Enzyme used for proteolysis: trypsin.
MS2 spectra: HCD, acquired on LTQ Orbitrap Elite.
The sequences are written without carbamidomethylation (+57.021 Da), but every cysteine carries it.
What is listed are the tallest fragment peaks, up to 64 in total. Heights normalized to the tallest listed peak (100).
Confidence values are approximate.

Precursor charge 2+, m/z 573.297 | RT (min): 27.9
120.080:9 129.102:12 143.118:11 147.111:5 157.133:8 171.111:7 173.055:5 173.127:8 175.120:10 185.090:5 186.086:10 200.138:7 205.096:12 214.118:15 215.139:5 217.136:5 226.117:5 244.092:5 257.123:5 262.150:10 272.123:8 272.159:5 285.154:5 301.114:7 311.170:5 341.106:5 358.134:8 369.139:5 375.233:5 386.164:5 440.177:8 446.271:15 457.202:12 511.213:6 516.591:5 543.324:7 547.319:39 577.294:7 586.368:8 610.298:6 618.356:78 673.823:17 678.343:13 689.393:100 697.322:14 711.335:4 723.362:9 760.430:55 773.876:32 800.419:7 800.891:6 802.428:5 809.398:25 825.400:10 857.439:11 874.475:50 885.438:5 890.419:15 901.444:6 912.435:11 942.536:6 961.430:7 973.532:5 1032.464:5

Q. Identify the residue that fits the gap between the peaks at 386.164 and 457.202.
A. The interval measures 71.038 and matches alanine (A), residue mass 71.037.

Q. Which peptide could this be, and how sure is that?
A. GDVNAAATALSR
Confidence: 0.99

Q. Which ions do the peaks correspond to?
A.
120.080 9 ?
129.102 12 ?
143.118 11 ?
147.111 5 ?
157.133 8 ?
171.111 7 ?
173.055 5 b2
173.127 8 ?
175.120 10 y1
185.090 5 ?
186.086 10 int NA
200.138 7 ?
205.096 12 ?
214.118 15 int VN
215.139 5 ?
217.136 5 ?
226.117 5 ?
244.092 5 ?
257.123 5 int NAA
262.150 10 y2
272.123 8 b3
272.159 5 int ALS
285.154 5 int VNA
301.114 7 ?
311.170 5 ?
341.106 5 ?
358.134 8 ?
369.139 5 b4-NH3
375.233 5 y3
386.164 5 b4
440.177 8 b5-NH3
446.271 15 y4
457.202 12 b5
511.213 6 b6-NH3
516.591 5 ?
543.324 7 ?
547.319 39 y5
577.294 7 ?
586.368 8 ?
610.298 6 ?
618.356 78 y6
673.823 17 ?
678.343 13 ?
689.393 100 y7
697.322 14 ?
711.335 4 ?
723.362 9 ?
760.430 55 y8
773.876 32 ?
800.419 7 ?
800.891 6 ?
802.428 5 ?
809.398 25 ?
825.400 10 ?
857.439 11 y9-NH3
874.475 50 y9
885.438 5 ?
890.419 15 ?
901.444 6 ?
912.435 11 ?
942.536 6 ?
961.430 7 ?
973.532 5 y10
1032.464 5 ?

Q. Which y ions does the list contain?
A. y1, y2, y3, y4, y5, y6, y7, y8, y9 and y10.